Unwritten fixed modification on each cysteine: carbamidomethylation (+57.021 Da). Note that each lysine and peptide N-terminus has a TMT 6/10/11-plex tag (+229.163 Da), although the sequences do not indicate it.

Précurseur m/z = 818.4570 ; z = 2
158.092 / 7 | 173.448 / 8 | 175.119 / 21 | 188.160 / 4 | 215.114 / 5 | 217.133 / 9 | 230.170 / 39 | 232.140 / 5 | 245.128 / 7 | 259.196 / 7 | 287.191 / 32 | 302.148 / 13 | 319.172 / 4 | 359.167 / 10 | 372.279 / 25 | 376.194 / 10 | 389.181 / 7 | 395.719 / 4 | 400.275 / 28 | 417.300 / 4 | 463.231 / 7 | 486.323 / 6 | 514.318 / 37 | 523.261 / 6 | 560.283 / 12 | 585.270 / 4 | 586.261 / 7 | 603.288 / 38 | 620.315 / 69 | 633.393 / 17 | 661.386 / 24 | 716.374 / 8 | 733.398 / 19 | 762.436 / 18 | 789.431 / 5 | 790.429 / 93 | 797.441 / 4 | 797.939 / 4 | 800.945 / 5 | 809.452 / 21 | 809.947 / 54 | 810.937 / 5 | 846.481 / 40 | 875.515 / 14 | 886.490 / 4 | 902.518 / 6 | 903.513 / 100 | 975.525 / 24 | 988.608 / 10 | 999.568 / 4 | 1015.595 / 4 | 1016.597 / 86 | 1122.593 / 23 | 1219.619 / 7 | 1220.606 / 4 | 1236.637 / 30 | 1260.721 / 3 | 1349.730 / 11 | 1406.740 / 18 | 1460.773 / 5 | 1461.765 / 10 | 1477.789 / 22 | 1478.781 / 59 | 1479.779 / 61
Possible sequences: {"GLNFELLPFGSGR": "99%"}
Modified residues: only the fixed ones; Calculated monoisotopic mass: 1634.8983 Da; Mass error: +0.7 ppm; Matched intensity: 79%; Bond coverage: 12 of 12; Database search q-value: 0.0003; Observed mass: 1634.899 Da; Residues whose order the peaks leave open: none
Fragment ions:
158.092,y1-NH3+
175.119,y1+
215.114,y2-NH3+
217.133,int PF-CO
230.170,tag ion
232.140,y2+
245.128,int PF
259.196,a1+
287.191,b1+
302.148,y3-NH3+
319.172,y3+
359.167,y4-NH3+
372.279,a2+
376.194,y4+
389.181,int PFGS
400.275,b2+
486.323,a3+
514.318,b3+
523.261,y5+
603.288,y6-NH3+
620.315,y6+
633.393,a4+
661.386,b4+
716.374,y7-NH3+
733.398,y7+
762.436,a5+
790.429,b5+
809.452,parent-H2O++
809.947,parent-NH3++
846.481,y8+
875.515,a6+
886.490,b6-NH3+
903.513,b6+
975.525,y9+
988.608,a7+
999.568,b7-NH3+
1016.597,b7+
1122.593,y10+
1219.619,y11-NH3+
1236.637,y11+
1260.721,b9+
1349.730,y12+

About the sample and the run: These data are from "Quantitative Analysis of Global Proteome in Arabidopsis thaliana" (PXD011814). The origin of the sample is Arabidopsis thaliana. Experimental condition: material: seedling. Proteolysis was carried out with trypsin. Peptides were fragmented with HCD and the spectra were recorded on Q Exactive.